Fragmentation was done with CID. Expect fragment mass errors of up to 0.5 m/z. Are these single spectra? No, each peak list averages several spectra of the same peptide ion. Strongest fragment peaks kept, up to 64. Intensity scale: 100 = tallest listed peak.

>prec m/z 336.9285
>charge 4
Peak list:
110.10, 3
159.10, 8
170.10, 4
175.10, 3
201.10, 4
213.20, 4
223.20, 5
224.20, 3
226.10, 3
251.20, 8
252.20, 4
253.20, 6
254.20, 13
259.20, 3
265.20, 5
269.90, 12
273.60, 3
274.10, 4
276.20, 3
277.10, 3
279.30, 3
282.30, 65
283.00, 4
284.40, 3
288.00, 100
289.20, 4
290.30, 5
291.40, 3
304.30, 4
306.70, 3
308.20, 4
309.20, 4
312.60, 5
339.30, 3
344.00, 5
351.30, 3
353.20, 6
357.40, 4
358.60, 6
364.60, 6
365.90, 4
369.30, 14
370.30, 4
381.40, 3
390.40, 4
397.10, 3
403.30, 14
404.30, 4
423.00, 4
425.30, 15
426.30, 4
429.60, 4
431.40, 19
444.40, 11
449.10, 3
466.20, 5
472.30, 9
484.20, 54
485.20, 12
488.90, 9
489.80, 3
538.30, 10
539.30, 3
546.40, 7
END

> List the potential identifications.
RPDDWHLHLR
Estimated confidence: very strong

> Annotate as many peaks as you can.
- y1 +R, 175.10
- y3 +HL, 425.30
- y4 +L, 538.30
- y6^2+ +WH, 431.40
- y6^3+, 288.00
- y7^2+ +D, 488.90
- b2 +RP, 254.20
- b3 +D, 369.30
- b4 +D, 484.20
- y4^2+ or b6^3+, 269.90
- imm H, 110.10
- imm W, 159.10
- b3 M+1, 370.30
- y3 M+1, 426.30
- b4 M+1, 485.20
- y4 M+1, 539.30